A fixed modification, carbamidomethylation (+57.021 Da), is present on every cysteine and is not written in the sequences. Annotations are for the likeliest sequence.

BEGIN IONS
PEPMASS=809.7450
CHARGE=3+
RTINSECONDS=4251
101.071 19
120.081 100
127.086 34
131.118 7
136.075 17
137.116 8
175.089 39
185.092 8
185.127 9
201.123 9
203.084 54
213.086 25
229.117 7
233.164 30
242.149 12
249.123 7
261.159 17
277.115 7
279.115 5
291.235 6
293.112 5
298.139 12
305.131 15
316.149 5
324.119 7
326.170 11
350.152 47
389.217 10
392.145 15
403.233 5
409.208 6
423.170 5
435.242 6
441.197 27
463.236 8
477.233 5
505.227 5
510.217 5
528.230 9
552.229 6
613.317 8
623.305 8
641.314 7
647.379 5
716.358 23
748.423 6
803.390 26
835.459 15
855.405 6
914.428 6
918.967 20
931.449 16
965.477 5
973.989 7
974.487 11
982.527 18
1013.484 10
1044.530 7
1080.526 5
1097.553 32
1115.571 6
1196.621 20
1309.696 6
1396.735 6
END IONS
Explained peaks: 291.235: y2+ | 647.379: y5+ | 748.423: y6+ | 835.459: y7+ | 982.527: y8+ | 1097.553: y9+ | 1196.621: y10+ | 1309.696: y11+ | 1396.735: y12+ | 918.967: y16++ | 203.084: b2+ | 350.152: b3+ | 463.236: b4+ | 137.116: y1-H2O+ | 1080.526: y9-NH3+ | 973.989: y17-H2O++ | 974.487: y17-NH3++ | 175.089: a2+ | 435.242: a4+ | 185.092: int PD-CO | 201.123: int SL | 213.086: int PD | 229.117: int DL | 233.164: int FL-CO | 242.149: int LQ | 261.159: int FL | 279.115: int MF | 298.139: int LDS-H2O | 316.149: int LDS | 326.170: int PDL | 389.217: int FLQ | 441.197: int PDLD | 528.230: int PDLDS | 641.314: int PDLDSL | 101.071: immonium Q | 120.081: immonium F
Candidate sequences:
  AMFLQPDLDSLVDFSTNNQK(+8.01)K(+8.01) (confidence 0.99)
Modifications: a heavy SILAC label on K20 and a heavy SILAC label on K21; Molecular formula: C94[13C]12H167N23[15N]4O35S; Mass error: +0.4 ppm; Share of listed intensity explained: 69%; Cleavages seen: 13 of 20; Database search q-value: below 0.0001; Taxon: Homo sapiens; Measured neutral mass: 2426.213 Da; Order not fixed by the main ion series: A1-M2, P6-D9, N17-Q19

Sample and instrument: Sample origin: Homo sapiens. Recorded for this sample: strain: HEK293T; material: nuclear extract pull-down; extract: mononucleosome pull-down, in-gel digest; bait: H2AK119ub1 mononucleosome and unmodified H2A mononucleosome mixed. The peptides come from proteins digested with trypsin. Note that the data were acquired on Q Exactive with HCD fragmentation.